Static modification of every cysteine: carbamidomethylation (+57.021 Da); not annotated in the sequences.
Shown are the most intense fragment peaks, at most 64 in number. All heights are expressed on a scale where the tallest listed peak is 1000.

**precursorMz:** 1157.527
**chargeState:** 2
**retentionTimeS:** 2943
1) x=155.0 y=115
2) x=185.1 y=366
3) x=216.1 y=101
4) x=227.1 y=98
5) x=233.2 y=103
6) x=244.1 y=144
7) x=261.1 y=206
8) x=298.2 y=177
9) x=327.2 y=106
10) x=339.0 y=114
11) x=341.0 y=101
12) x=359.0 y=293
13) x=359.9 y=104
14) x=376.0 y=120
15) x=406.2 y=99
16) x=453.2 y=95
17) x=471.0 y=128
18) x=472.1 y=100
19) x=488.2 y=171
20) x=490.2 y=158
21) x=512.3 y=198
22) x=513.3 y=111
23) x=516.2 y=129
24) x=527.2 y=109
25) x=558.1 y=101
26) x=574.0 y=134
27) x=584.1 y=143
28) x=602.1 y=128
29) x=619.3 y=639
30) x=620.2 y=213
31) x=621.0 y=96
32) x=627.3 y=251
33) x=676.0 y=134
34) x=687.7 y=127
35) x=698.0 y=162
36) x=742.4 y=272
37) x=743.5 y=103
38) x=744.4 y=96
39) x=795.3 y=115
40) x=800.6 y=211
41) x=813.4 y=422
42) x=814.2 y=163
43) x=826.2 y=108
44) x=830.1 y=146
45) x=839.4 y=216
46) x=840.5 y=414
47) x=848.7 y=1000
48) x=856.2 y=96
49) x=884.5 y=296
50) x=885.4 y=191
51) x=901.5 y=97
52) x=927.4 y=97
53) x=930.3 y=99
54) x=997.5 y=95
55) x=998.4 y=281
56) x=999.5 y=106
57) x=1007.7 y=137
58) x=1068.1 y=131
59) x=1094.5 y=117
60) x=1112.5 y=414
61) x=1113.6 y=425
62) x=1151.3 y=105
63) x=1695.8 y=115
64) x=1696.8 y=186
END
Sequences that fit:
  MEDNEPSATNINNAADDTILR[Label:13C(6)15N(4)] (99%)
Molecular formula: C86[13C]6H150N24[15N]4O39S
Share of listed intensity explained: 52%
Bond coverage: 13 of 20
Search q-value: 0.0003
Precursor neutral mass: 2313.039 Da
Assignments: 185.1 -> y1, 298.2 -> y2, 512.3 -> y4, 627.3 -> y5, 742.4 -> y6, 813.4 -> y7, 884.5 -> y8, 998.4 -> y9, 1112.5 -> y10, 1695.8 -> y16, 848.7 -> y16(2+), 261.1 -> b2, 376.0 -> b3, 490.2 -> b4, 619.3 -> b5, 795.3 -> y7-H2O, 1094.5 -> y10-H2O, 244.1 -> b2-NH3, 233.2 -> a2, 620.2 -> b5 iso1, 743.5 -> y6 iso1, 814.2 -> y7 iso1, 885.4 -> y8 iso1, 999.5 -> y9 iso1

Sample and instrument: The sample derives from Saccharomyces cerevisiae. Sample details: material: chromatin fraction. The digestion used trypsin. Spectra were recorded on Orbitrap Fusion using HCD fragmentation. Fragment masses are of low resolution, good to about 0.5 m/z.